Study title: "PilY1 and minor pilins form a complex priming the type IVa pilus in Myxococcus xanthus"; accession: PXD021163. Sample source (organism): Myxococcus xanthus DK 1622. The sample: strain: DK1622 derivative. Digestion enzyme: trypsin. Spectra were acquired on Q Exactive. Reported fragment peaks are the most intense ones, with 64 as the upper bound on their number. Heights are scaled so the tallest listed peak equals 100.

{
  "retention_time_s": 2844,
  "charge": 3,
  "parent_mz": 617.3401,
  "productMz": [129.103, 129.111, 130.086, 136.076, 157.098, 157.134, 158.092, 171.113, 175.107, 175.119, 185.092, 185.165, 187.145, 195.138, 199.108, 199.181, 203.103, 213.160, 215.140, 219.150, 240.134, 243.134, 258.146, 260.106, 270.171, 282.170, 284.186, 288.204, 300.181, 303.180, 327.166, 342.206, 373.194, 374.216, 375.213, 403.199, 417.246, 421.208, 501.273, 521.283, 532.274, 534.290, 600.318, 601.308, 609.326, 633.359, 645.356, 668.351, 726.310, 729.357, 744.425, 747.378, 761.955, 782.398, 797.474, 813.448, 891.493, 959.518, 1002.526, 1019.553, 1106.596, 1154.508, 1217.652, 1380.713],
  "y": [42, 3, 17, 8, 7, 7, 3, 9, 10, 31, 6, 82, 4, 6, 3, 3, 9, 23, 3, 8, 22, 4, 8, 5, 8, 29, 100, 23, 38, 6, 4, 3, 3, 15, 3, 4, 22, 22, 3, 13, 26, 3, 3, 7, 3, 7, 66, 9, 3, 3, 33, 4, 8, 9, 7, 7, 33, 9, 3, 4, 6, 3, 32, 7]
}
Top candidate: VIEKYPTQFVIDELR
Chance of being right: 99%
Elemental formula: C86H136N20O25
Theoretical neutral mass: 1848.9985 Da
Intensity explained: 57%
Bond coverage: 12 of 14
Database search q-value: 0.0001
From protein: NADH-quinone oxidoreductase subunit I (nuoI, Q1D8T0)
Residues: 121-135
Residues the ladder does not order: V1-I2, P6-T7
Peaks accounted for:
175.119 → y1
288.204 → y2
417.246 → y3
532.274 → y4
645.356 → y5
744.425 → y6
891.493 → y7
1019.553 → y8
1217.652 → y10
609.326 → y10++
1380.713 → y11
213.160 → b2
342.206 → b3
633.359 → b5
959.518 → b8
1106.596 → b9
158.092 → y1-NH3
1002.526 → y8-NH3
501.273 → y8-H2O++
600.318 → y10-H2O++
813.448 → b7-H2O
185.165 → a2
171.113 → int(PT-CO)
199.108 → int(PT)
215.140 → int(IE-CO)
240.134 → int(EK-H2O)
243.134 → int(IE)
258.146 → int(EK)
327.166 → int(PTQ)
403.199 → int(EKY-H2O)
421.208 → int(EKY)
534.290 → int(IEKY)
136.076 → immonium Y